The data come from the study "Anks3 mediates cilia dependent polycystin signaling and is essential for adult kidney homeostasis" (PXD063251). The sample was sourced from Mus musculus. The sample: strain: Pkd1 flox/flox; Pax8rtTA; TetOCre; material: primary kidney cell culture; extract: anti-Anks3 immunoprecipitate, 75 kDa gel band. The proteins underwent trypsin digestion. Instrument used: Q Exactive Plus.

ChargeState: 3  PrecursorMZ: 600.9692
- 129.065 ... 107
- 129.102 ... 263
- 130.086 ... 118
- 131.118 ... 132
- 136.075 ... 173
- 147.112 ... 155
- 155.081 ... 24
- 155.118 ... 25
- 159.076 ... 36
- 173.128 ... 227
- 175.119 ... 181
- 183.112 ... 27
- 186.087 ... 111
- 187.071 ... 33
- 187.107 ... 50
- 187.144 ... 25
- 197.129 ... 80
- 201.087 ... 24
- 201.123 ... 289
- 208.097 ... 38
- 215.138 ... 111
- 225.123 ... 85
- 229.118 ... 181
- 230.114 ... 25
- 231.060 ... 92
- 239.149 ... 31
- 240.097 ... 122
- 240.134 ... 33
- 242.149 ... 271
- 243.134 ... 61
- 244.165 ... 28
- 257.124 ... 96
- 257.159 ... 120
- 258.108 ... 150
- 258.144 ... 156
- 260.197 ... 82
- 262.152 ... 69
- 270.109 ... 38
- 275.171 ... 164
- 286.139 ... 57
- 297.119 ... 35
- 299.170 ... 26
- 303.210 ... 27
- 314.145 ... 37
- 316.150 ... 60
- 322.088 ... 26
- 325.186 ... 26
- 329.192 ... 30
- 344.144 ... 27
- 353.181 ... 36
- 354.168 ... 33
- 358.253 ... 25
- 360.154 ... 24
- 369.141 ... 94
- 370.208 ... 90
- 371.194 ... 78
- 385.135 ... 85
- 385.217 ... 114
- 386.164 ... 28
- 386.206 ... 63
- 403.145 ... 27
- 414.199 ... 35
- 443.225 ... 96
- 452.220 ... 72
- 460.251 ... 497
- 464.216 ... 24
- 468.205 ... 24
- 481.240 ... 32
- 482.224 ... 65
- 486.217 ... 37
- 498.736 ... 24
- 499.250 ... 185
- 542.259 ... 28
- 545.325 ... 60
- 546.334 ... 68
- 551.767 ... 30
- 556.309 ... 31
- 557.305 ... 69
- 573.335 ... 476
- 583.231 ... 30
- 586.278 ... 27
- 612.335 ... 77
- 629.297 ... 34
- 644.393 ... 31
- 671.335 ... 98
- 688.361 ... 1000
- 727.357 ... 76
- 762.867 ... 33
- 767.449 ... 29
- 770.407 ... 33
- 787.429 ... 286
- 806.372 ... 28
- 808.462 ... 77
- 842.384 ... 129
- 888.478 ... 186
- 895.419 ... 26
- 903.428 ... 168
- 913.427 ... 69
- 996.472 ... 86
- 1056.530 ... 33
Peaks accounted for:
- 129.102: y1-18
- 130.086: y1-17
- 147.112: y1
- 159.076: int(DA-28)
- 173.128: int(TV-28)
- 183.112: int(TV-18)
- 186.087: int(GQ)
- 187.071: int(DA)
- 201.123: int(TV)
- 215.138: int(EL-28)
- 225.123: b2-17
- 229.118: int(LD)
- 230.114: int(QE-28)
- 231.060: int(DD)
- 240.097: int(QE-18)
- 242.149: b2
- 243.134: int(EL)
- 257.124: int(QQ)
- 257.159: y2-18
- 258.108: int(QE)
- 258.144: y2-17
- 275.171: y2
- 286.139: int(DLG)
- 299.170: int(LGQ)
- 314.145: int(GQQ)
- 316.150: int(TVD)
- 344.144: int(LDD)
- 353.181: b3-17
- 370.208: b3
- 371.194: int(QEL)
- 385.217: y7-18(2+)
- 386.164: int(QQE)
- 386.206: y3-17
- 403.145: int(DDAT)
- 414.199: int(DLGQ)
- 443.225: y4-17
- 460.251: y4
- 481.240: b4-18
- 482.224: b4-17
- 486.217: int(QELD)
- 499.250: b4
- 556.309: y5-17
- 573.335: y5
- 586.278: y11-18(2+)
- 612.335: b5
- 671.335: y6-17
- 688.361: y6
- 727.357: b6
- 770.407: y7-17
- 787.429: y7
- 842.384: b7
- 888.478: y8
- 895.419: b8-18
- 913.427: b8
- 1056.530: y10-18
Plausible peptides:
  LQQELDDATVDLGQQK (99%)
Theoretical neutral mass: 1799.8901 Da
Mass error: -2.4 ppm
Taxon: Mus musculus
Observed mass: 1799.886 Da
Stretches of unproven order: L1-Q2, G13-Q14